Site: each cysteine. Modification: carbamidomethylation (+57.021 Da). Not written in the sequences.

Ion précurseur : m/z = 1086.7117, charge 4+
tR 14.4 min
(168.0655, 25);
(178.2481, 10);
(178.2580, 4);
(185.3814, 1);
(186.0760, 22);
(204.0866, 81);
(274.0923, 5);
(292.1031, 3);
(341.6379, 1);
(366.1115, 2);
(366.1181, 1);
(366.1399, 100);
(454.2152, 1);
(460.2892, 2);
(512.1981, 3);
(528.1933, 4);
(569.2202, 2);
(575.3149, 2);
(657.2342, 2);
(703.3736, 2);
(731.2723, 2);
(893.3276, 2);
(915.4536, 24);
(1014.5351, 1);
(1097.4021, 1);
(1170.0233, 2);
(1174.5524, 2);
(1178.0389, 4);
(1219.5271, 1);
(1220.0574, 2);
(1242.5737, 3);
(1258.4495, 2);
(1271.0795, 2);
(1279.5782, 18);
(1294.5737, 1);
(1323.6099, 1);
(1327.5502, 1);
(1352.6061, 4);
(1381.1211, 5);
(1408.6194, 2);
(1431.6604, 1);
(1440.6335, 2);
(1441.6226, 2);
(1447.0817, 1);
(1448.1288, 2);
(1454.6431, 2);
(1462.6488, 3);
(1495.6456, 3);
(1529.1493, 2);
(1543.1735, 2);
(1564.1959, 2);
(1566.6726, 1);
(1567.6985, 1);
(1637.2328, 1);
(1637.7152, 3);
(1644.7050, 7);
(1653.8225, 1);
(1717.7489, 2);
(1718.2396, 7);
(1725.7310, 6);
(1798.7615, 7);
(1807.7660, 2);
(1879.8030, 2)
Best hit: GLTFQQNASSM[Oxidation]CVPDQDTAIR plus an N-glycan near 1988 Da; its composition is open, taking the precursor as the M+1 isotope peak (prob. 0.90)
Measured neutral mass: 4342.818 Da
Fragment ions: HexNAc-2H2O oxonium (168.0655) | HexNAc-H2O oxonium (186.0760) | HexNAc oxonium (204.0866) | HexHexNAc oxonium (366.1399) | y4 (460.2892) | Hex2HexNAc oxonium (528.1933) | y5 (575.3149) | y6 (703.3736) | y8 (915.4536) | y10 (1174.5524) | Y0^2+ (1178.0389) | Y1^2+ (1279.5782) | Y2^2+ (1381.1211) | y12 (1408.6194) | y13-CH4SO (1431.6604) | b13 (1440.6335) | y13 (1495.6456) | Y4^2+ (1543.1735)

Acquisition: The origin of the sample is Homo sapiens. Recorded for this sample: run type: pooled QC. Proteolysis was carried out with trypsin. Mass spectrometer: Orbitrap Fusion Lumos. Fragmentation method: HCD.